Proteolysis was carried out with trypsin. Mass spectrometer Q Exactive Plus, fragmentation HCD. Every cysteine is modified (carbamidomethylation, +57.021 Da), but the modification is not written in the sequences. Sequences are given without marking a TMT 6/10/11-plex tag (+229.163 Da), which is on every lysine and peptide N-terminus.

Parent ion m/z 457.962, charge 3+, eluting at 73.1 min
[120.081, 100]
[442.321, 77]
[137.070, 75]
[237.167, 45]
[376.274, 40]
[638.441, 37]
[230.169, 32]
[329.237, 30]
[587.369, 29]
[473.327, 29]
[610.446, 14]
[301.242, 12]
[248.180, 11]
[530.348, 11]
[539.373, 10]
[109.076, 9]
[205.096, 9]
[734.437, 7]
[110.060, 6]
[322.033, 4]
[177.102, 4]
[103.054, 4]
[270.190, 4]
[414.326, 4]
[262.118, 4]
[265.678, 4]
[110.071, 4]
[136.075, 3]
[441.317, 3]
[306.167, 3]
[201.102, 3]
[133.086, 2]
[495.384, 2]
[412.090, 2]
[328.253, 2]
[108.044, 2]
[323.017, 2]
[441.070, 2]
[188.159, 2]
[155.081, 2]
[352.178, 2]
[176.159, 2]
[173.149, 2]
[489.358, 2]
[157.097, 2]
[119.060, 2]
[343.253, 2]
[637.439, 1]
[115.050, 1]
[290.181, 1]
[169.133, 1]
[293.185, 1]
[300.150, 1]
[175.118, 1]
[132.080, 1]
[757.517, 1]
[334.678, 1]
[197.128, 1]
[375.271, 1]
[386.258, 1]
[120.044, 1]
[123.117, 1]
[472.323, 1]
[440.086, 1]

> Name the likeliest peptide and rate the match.
VLPVFGGPK
How sure: firm, 99%

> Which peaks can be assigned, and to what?
120.081 imm(F) | 442.321 b2 | 237.167 y2²⁺ | 376.274 y1 | 638.441 b4 | 230.169 intact tag | 329.237 b1 | 587.369 y4 | 473.327 y2 | 610.446 a4 | 301.242 a1 | 530.348 y3 | 539.373 b3 | 205.096 FG internal | 734.437 y5 | 177.102 FG-CO internal | 414.326 a2 | 262.118 FGG internal | 265.678 y3²⁺ | 155.081 GP internal | 115.050 GG internal | 169.133 PV-CO internal | 197.128 PV internal

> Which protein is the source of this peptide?
SR-related and CTD-associated factor 8 (Scaf8, Q6DID3), residues 1103 to 1111.